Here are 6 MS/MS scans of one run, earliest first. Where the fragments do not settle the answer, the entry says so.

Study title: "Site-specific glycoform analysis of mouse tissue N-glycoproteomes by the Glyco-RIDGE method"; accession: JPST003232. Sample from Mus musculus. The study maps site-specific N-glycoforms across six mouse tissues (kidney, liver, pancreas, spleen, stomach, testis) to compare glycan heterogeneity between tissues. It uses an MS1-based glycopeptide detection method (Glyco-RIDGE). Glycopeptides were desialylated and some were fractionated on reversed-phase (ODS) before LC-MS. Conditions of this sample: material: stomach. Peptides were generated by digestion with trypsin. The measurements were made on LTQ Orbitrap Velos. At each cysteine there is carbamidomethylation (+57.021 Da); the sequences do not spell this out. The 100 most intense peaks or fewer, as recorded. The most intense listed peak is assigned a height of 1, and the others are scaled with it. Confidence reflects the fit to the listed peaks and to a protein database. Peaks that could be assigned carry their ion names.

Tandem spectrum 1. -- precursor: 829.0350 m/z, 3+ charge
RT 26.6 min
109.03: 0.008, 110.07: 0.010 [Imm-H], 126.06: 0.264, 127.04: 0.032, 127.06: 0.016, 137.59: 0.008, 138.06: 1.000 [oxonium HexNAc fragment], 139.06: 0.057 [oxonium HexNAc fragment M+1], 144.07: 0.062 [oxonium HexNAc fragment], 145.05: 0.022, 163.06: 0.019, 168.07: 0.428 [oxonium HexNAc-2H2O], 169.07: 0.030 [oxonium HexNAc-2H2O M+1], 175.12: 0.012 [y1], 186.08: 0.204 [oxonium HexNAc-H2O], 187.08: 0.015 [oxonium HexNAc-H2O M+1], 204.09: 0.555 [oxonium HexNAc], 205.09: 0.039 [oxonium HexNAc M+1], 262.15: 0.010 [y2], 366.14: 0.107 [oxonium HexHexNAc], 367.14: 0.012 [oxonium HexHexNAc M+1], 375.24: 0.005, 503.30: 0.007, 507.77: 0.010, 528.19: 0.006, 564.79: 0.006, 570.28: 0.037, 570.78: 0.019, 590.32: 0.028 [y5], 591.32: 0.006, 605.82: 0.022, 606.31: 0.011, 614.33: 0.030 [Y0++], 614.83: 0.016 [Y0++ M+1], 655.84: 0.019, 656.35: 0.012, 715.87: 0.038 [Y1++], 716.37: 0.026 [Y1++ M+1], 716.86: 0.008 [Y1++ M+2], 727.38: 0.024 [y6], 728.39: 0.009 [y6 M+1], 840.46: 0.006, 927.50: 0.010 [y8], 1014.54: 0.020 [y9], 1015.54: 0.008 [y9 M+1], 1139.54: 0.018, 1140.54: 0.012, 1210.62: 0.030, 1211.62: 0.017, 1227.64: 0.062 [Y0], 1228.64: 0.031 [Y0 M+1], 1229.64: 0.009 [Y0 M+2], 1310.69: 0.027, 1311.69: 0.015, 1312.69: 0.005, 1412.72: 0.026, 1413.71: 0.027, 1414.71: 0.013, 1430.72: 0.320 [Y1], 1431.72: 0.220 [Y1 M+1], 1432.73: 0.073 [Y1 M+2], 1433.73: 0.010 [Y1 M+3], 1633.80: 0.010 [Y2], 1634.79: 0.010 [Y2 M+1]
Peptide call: VN[Glycan:HexNAc3Hex4]SSLHSQISR
Confidence in the match: high
Next best: none found
Molecular formula: C98H165N21O53; Protein: Laminin subunit gamma-1 (Lamc1, P02468); Residues whose order the peaks leave open: V1-N2, S4-L5, S7-I9

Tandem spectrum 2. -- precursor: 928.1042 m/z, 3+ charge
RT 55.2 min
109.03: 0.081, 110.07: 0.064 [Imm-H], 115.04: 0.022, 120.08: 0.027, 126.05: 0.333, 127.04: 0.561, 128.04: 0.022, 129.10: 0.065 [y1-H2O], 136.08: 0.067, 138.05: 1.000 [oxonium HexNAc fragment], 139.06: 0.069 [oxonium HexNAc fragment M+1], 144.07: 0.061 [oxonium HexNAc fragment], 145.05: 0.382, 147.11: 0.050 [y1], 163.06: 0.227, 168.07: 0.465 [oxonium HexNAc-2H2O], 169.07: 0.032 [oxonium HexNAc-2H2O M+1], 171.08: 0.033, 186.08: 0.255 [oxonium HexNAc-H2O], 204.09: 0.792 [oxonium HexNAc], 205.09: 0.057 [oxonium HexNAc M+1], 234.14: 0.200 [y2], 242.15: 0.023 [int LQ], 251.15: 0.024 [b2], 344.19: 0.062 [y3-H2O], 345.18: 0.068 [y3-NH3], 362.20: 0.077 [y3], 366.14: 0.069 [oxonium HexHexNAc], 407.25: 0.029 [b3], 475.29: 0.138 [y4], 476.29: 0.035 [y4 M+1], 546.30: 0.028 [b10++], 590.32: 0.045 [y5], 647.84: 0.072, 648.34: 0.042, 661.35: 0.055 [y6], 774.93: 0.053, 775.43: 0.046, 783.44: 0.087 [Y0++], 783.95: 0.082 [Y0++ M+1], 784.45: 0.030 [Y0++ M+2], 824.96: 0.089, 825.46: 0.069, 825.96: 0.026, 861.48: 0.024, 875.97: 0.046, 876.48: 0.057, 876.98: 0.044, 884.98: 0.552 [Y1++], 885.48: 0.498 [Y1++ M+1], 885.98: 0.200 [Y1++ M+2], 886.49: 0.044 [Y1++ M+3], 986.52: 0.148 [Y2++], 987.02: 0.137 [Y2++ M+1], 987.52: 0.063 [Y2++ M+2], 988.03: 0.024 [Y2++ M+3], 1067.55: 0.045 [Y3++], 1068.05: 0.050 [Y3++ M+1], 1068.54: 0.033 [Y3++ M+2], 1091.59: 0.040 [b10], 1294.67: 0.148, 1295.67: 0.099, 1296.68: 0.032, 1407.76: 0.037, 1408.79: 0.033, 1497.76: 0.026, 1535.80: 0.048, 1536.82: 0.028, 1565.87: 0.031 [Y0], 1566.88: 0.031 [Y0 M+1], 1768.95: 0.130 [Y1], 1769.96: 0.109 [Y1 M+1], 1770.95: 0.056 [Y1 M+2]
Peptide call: LHRLN[Glycan:HexNAc2Hex5]ASIADLQSK
Confidence in the match: high
Next best: none found
Molecular formula: C113H192N24O56; Residues whose order the peaks leave open: L1-H2, L4-I8

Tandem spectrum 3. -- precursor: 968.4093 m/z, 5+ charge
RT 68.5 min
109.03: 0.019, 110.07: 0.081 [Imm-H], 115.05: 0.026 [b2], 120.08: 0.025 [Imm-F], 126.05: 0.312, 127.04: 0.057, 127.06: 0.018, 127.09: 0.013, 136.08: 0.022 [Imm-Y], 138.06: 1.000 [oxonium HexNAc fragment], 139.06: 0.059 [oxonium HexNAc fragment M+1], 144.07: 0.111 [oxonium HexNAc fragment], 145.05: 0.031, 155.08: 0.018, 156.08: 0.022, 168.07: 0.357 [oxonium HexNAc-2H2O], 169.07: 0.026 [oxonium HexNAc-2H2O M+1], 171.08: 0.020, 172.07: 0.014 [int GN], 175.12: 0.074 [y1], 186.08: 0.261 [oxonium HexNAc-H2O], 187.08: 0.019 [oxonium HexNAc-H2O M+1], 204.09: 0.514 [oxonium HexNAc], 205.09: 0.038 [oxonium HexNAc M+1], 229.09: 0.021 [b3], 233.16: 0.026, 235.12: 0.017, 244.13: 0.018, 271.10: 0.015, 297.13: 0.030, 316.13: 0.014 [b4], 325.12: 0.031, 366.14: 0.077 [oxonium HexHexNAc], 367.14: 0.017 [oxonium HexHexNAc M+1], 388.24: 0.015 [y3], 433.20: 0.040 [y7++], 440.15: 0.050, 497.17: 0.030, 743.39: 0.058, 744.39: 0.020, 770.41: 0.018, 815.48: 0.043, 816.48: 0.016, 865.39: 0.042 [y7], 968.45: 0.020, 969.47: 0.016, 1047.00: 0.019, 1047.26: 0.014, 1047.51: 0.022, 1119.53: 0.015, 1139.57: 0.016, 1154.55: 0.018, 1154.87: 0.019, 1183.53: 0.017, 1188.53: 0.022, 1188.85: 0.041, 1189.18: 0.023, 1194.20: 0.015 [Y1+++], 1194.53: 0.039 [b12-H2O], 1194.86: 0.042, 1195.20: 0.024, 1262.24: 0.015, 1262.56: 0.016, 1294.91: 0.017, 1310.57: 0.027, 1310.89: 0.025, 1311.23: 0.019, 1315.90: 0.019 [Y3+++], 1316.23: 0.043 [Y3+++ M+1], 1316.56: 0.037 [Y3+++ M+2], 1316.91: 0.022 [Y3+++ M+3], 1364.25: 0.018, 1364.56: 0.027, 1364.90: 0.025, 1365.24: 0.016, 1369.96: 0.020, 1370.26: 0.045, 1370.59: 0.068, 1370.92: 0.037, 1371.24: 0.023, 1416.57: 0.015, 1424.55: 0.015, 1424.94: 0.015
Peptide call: GGNSNGALCHFPFLYNNRN[Glycan:HexNAc4Hex4]YTDCTSEGRR
Confidence in the match: high
Next best: none found
Molecular formula: C197H301N51O87S2; Protein: Fibronectin (Fn1, P11276); Residues whose order the peaks leave open: N5-D22, C23-E26, G27-R28

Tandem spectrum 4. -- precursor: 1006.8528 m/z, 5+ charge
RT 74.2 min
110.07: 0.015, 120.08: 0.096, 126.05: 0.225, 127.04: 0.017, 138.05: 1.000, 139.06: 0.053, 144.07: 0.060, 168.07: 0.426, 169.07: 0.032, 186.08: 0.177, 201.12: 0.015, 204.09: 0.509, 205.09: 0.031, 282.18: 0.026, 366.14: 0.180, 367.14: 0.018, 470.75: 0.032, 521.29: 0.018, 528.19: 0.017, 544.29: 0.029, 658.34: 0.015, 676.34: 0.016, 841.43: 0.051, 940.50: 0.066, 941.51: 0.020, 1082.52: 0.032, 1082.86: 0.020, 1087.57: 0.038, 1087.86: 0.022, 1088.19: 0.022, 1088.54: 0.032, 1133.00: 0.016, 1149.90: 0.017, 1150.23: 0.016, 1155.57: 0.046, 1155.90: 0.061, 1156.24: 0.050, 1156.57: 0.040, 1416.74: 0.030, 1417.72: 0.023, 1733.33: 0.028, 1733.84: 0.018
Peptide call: not identified

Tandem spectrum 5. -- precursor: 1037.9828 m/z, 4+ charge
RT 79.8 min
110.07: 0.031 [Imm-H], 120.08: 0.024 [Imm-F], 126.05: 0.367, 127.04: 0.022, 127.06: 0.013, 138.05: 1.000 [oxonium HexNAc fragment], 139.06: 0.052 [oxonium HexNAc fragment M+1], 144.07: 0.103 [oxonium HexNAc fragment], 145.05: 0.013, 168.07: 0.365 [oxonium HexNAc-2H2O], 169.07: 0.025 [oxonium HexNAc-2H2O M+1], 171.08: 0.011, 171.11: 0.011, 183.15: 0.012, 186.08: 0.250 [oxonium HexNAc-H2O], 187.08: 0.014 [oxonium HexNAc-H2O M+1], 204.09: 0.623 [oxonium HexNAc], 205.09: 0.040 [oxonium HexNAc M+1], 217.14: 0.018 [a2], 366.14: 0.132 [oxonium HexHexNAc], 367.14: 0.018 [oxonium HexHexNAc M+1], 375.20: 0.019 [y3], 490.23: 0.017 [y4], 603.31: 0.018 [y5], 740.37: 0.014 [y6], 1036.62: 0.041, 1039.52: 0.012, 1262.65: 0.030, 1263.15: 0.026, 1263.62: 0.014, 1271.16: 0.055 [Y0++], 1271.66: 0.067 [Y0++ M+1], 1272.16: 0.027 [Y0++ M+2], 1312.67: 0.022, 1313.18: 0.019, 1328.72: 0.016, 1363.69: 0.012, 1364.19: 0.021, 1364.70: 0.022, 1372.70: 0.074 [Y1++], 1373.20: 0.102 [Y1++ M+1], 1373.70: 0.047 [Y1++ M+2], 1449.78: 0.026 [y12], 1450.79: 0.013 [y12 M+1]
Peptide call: MIENGSLSFLPTLRELHLDNNK, glycosylated (about 1607 Da of glycan, composition uncertain), taking the precursor as the M+1 isotope peak
Confidence in the match: high
Next best: none found

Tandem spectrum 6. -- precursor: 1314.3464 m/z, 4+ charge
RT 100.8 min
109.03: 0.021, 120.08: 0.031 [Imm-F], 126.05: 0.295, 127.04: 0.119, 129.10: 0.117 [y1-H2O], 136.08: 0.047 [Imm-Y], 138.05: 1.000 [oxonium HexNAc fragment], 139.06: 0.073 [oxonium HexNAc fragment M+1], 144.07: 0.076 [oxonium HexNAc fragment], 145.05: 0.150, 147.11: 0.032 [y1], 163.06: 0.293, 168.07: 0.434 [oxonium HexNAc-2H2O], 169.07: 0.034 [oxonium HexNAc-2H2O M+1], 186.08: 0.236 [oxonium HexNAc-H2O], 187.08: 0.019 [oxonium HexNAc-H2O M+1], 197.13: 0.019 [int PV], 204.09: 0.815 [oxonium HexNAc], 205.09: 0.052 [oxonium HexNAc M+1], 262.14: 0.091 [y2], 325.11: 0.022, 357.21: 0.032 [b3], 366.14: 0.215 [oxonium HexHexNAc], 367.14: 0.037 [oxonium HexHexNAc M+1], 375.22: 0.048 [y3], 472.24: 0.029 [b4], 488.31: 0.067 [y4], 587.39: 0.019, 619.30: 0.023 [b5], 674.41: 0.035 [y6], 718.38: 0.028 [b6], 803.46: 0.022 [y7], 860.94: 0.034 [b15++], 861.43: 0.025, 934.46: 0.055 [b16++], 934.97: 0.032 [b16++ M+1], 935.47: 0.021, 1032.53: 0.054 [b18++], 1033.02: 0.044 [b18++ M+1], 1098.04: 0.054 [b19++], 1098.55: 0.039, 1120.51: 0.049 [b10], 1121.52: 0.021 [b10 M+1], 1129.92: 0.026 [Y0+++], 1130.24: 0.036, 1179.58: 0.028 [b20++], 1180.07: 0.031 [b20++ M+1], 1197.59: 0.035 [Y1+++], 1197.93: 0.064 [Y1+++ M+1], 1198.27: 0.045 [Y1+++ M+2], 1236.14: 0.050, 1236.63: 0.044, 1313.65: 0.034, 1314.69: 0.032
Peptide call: KLDDFVETGDIRTMVFPVMYLN[Glycan:HexNAc2Hex9]ESVLIDK isolated at M+2
Confidence in the match: high
Next best: none found
Molecular formula: C223H359N37O102S2; Protein: Lysosome membrane protein 2 (Scarb2, O35114); Residues whose order the peaks leave open: K1-D3, E7-D10, I11-V15, P17-V18, L21-N22, S24-V25